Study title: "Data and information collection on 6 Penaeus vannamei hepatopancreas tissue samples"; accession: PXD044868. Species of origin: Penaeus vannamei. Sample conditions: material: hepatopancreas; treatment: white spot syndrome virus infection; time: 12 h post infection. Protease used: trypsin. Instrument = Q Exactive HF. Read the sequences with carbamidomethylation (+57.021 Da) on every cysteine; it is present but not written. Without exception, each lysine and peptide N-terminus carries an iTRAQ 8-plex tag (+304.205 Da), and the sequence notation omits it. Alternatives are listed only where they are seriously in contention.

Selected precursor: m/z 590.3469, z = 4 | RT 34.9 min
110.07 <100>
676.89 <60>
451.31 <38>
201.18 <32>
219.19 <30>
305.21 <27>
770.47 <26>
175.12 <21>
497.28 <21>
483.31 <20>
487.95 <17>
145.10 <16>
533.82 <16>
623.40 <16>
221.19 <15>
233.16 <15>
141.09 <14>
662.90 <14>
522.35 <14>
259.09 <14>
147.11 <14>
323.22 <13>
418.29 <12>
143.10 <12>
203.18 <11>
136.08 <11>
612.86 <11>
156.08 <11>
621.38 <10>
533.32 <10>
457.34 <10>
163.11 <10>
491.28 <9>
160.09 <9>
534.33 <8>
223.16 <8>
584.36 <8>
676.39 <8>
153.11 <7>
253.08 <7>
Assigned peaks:
m/z 451.31: y(1) +K
m/z 522.35: y(2) +A
m/z 623.40: y(3) +T
m/z 770.47: y(4) +F
m/z 418.29: b(1) +I
m/z 483.31: b(3)^2 +KD
m/z 584.36: b(5)^2 +MA
m/z 612.86: b(6)^2 +G
m/z 676.89: b(7)^2 +Q
m/z 497.28: b(8)^3 +H
m/z 110.07: imm. H
Best candidate: IKDMAGQHVFTAK (prob. 99%)
Mods: only the fixed ones
Elemental formula: C85[13C]21H176N27[15N]3O27S
Calculated monoisotopic mass: 2357.3657 Da
Mass error: -3.1 ppm
Explained intensity: 45%
Bond coverage: 10 of 12
Protein's organism: Penaeus vannamei
Order not shown by the fragments: K2-D3, M4-A5